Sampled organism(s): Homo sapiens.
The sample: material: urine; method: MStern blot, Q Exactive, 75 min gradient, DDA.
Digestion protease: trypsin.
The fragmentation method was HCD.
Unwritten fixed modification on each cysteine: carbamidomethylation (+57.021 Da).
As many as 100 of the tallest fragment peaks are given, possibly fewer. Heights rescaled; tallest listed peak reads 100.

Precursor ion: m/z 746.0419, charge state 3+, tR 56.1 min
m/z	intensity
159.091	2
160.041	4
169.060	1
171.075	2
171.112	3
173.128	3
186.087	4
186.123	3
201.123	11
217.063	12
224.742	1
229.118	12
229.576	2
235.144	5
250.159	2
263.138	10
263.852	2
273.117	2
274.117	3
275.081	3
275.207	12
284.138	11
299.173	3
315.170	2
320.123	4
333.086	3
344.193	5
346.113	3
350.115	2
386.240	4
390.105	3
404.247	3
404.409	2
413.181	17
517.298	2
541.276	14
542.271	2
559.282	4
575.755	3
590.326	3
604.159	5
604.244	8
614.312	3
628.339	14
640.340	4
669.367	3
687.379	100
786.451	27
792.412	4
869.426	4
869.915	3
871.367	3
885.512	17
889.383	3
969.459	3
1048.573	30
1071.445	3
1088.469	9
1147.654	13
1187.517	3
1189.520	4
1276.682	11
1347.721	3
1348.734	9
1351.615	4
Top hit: LGQSLDCNAEVYVVPWEKK as its M+1 isotope
Conf.: strong
Modifications: only the fixed ones
Monoisotopic mass: 2234.1042 Da
Intensity explained: 77%
Bonds covered: 13 of 18
Protein's organism: Homo sapiens
Neutral mass: 2235.104 Da (M+1 peak)
Ion assignments:
y2: 275.21
y3: 404.25
y4: 590.33
y5: 687.38
y5++: 344.19
y6: 786.45
y7: 885.51
y8: 1048.57
y9: 1147.65
y10: 1276.68
y11: 1347.72
b2: 171.11
b3: 299.17
b6: 614.31
b10: 1088.47
b11: 1187.52
y3-H2O: 386.24
y5-H2O: 669.37
b8-NH3: 871.37
b10-NH3: 1071.45
int SL-CO: 173.13
int GQ: 186.09
int SL: 201.12
int LD: 229.12
int VY-CO: 235.14
int VY: 263.14
int GQS: 273.12
int CN: 275.08
int PW: 284.14
int CNA: 346.11
int DCN: 390.11
int PWE: 413.18
int PWEK: 541.28
imm W: 159.09
y11 13C: 1348.73